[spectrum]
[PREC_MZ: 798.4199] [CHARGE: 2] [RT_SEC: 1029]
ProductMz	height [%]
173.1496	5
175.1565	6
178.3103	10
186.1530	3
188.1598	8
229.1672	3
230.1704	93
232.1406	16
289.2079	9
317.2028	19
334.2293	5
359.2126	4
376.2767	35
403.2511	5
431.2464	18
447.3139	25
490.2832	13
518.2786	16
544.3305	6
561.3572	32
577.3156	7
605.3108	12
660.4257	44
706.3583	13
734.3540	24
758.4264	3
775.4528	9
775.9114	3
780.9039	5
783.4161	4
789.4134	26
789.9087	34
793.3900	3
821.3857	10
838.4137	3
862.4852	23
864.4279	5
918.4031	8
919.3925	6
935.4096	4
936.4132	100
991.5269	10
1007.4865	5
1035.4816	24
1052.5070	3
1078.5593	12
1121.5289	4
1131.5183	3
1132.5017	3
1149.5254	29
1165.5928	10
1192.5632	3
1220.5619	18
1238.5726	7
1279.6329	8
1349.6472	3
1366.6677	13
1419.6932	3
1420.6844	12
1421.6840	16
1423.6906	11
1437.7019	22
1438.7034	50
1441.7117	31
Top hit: (+229.16)-SNSSESDVNAK(+229.16), 99%
PTMs: a TMT 6/10/11-plex tag on the N-terminus and a TMT 6/10/11-plex tag on K11 | Formula: C59[13C]8H112N16[15N]2O26 | Calculated monoisotopic mass: 1594.8204 Da | Explained intensity: 74% | Cleavages seen: 10 of 10 | Measured neutral mass: 1594.825 Da | Stretches of unproven order: none
Fragment ions: y1 = 376.2767 | y2 = 447.3139 | y3 = 561.3572 | y4 = 660.4257 | y5 = 775.4528 | y6 = 862.4852 | y7 = 991.5269 | y8 = 1078.5593 | y9 = 1165.5928 | y10 = 1279.6329 | b1 = 317.2028 | b2 = 431.2464 | b3 = 518.2786 | b4 = 605.3108 | b5 = 734.3540 | b6 = 821.3857 | b7 = 936.4132 | b8 = 1035.4816 | b9 = 1149.5254 | b10 = 1220.5619 | y3-NH3 = 544.3305 | y5-NH3 = 758.4264 | b7-H2O = 918.4031 | b7-NH3 = 919.3925 | b9-H2O = 1131.5183 | b9-NH3 = 1132.5017 | a1 = 289.2079 | a2 = 403.2511 | a3 = 490.2832 | a4 = 577.3156 | a5 = 706.3583 | a6 = 793.3900 | a8 = 1007.4865 | a9 = 1121.5289 | a10 = 1192.5632 | parent-H2O++ = 789.4134 | parent-NH3++ = 789.9087 | intact tag = 230.1704

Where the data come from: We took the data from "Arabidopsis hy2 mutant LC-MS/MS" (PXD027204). Taxon: Arabidopsis thaliana. Experimental condition: strain: Col-4; material: seedlings; genotype: wild type; medium: half-strength Murashige and Skoog, 1% sucrose, agar; fraction: 5. Digestion enzyme: trypsin. Mass spectrometer: Orbitrap Fusion Lumos. Fragmentation method: HCD.